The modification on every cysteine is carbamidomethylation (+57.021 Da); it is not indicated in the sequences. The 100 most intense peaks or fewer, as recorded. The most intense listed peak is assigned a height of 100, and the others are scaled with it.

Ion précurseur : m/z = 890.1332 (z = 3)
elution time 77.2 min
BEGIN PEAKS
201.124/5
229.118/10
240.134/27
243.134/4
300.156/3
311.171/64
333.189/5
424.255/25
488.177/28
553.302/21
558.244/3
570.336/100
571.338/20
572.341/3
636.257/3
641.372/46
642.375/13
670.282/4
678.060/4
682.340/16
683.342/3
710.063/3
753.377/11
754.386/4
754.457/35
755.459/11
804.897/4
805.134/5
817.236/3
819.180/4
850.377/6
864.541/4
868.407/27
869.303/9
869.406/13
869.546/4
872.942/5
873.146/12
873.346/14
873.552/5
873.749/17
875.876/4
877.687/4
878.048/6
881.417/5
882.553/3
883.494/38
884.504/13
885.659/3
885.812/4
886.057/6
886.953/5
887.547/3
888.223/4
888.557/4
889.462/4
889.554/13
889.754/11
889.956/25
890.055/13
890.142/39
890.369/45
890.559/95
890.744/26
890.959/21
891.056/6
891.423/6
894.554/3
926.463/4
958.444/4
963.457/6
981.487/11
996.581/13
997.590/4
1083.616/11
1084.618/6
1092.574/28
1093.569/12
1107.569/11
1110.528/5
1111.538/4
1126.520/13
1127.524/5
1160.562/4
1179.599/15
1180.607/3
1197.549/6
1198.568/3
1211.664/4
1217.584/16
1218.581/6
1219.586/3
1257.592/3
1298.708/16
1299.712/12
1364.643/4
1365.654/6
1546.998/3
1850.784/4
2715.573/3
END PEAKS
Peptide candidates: {"[Delta:H(2)C(2)]-AAAALEEADIEFISQSLELAPAQVR": 0.90}
Modified residues: an acetaldehyde adduct on the N-terminus | Monoisotopic mass: 2667.3756 Da | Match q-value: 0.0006 | Observed mass: 2667.378 Da | Stretches of unproven order: A1-A3, P21-R25
Labelled peaks:
| m/z | ion |
|---|---|
| 201.124 | IS internal |
| 229.118 | DI internal |
| 240.134 | b3 |
| 243.134 | LE internal |
| 300.156 | ADI internal |
| 311.171 | b4 |
| 424.255 | b5 |
| 553.302 | b6 |
| 570.336 | y5 |
| 571.338 | y5+i |
| 572.341 | y5+2i |
| 641.372 | y6 |
| 642.375 | y6+i |
| 682.340 | b7 |
| 683.342 | b7+i |
| 753.377 | b8 |
| 754.386 | b8+i |
| 754.457 | y7 |
| 755.459 | y7+i |
| 868.407 | b9 |
| 869.406 | b9+i |
| 883.494 | y8 |
| 884.504 | y8+i |
| 981.487 | b10 |
| 996.581 | y9 |
| 997.590 | y9+i |
| 1083.616 | y10 |
| 1084.618 | y10+i |
| 1110.528 | b11 |
| 1111.538 | b11+i |
| 1211.664 | y11 |
| 1257.592 | b12 |
| 1298.708 | y12 |
| 1299.712 | y12+i |

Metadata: Taxon: Synechocystis sp. PCC 6803 substr. GT-I. The sample: strain: PCC 6803 substrain GT-I; material: cells; medium: BG-11; setting: turbidostat photobioreactor, artificial day-night light regime, 7% CO2. The proteins underwent trypsin digestion. For these measurements the instrument was Q Exactive HF and fragmentation was done by HCD.